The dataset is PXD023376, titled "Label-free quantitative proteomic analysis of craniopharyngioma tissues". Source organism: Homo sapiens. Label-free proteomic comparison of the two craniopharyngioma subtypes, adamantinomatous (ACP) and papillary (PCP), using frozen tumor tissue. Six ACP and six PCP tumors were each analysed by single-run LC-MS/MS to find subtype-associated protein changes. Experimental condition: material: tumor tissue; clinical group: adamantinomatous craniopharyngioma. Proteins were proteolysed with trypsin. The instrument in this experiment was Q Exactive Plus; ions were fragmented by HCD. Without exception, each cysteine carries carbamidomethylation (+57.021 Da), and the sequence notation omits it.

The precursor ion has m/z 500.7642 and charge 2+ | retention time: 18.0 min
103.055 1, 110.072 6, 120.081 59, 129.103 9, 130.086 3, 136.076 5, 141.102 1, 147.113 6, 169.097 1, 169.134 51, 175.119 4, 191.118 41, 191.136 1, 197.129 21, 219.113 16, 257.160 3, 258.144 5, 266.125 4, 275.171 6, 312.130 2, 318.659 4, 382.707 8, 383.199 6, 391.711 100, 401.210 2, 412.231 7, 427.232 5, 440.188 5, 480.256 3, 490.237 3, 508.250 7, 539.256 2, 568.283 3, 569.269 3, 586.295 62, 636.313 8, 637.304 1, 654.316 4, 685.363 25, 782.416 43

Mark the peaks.
147.113 y(1), 275.171 y(2), 412.231 y(3), 586.295 y(5), 685.363 y(6), 782.416 y(7), 391.711 y(7) 2+, 427.232 y(8) 2+, 219.113 b(2), 129.103 y(1)-H2O, 130.086 y(1)-NH3, 257.160 y(2)-H2O, 258.144 y(2)-NH3, 568.283 y(5)-H2O, 569.269 y(5)-NH3, 382.707 y(7)-H2O 2+, 383.199 y(7)-NH3 2+, 191.118 a(2), 141.102 AP-CO internal, 169.097 AP internal, 169.134 PV-CO internal, 197.129 PV internal, 266.125 HQ internal, 312.130 SSH internal, 440.188 SSHQ internal, 508.250 PVSSH internal, 636.313 PVSSHQ internal, 110.072 Imm-H, 120.081 Imm-F

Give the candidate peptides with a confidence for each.
FAPVSSHQK
Confidence: firm

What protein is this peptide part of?
Protein NDNF (NDNF, Q8TB73), residues 365 to 373.

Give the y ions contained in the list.
y1, y2, y3, y5, y6, y7 and y8.

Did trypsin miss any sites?
Zero missed sites.

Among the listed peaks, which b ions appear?
b2.